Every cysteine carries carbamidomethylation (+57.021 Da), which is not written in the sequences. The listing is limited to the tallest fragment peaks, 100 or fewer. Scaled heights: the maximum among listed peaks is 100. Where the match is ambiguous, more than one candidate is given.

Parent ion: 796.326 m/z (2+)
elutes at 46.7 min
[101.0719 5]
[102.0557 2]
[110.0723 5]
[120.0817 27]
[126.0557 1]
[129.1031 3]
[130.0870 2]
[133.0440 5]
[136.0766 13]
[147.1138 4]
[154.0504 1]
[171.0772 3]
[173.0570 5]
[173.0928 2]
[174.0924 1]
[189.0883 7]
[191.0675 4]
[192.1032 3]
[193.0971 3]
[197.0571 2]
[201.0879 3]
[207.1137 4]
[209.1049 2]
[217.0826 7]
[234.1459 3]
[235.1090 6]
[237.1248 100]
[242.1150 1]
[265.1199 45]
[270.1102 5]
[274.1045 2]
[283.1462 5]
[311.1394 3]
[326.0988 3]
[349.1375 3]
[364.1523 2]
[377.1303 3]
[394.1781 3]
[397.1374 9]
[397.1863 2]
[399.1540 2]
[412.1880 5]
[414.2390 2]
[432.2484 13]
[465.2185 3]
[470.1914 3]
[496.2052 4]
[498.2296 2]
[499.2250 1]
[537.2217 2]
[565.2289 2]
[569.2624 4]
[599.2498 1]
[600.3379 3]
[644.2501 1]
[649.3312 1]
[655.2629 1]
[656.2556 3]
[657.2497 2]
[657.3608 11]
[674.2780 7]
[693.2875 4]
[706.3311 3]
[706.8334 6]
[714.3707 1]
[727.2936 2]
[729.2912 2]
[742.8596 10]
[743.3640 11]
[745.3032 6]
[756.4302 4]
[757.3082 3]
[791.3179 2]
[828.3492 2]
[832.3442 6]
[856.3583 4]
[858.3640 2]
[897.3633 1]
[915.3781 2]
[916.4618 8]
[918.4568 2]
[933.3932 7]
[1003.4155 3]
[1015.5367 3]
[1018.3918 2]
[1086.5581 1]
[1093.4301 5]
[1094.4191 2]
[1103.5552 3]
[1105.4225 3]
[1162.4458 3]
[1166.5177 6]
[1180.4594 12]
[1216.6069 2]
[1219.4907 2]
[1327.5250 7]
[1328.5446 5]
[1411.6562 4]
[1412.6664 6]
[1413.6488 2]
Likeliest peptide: TYFSCTSAHTSTGDG, probability 0.99
Modifications: only the fixed ones
Elemental formula: C65H94N18O27S
Calculated mass: 1590.6257 Da
Matched intensity: 58%
Backbone bonds with an ion: 10 of 14
Protein match: Succinate dehydrogenase [ubiquinone] flavoprotein subunit, mitochondrial (SDHA, P31040)
Location: 262-276
Species: Homo sapiens
Fragment assignments: 110.0723 imm. H; 120.0817 imm. F; 133.0440 imm. C(cam); 136.0766 imm. Y; 171.0772 internal TS-H2O; 173.0570 y2-H2O; 189.0883 internal TS; 191.0675 y2; 207.1137 internal FS-CO; 209.1049 internal AH; 235.1090 internal FS; 237.1248 a2; 265.1199 b2; 274.1045 internal TGD; 283.1462 internal YF-CO; 311.1394 internal YF; 349.1375 y4; 364.1523 y8-H2O++; 394.1781 b3-H2O; 397.1863 internal TSAH; 412.1880 b3; 499.2250 b4; 537.2217 y6; 655.2629 y13-H2O++; 656.2556 y7-H2O; 674.2780 y7; 727.2936 y8-H2O; 745.3032 y8; 832.3442 y9; 915.3781 y10-H2O; 933.3932 y10; 1093.4301 y11; 1162.4458 y12-H2O; 1180.4594 y12; 1327.5250 y13

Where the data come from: The specimen is from Homo sapiens. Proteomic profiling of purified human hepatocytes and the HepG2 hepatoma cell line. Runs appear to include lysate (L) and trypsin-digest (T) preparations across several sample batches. Conditions of this sample: method: Q Exactive, LC-MS/MS. Fragmentation mode: HCD.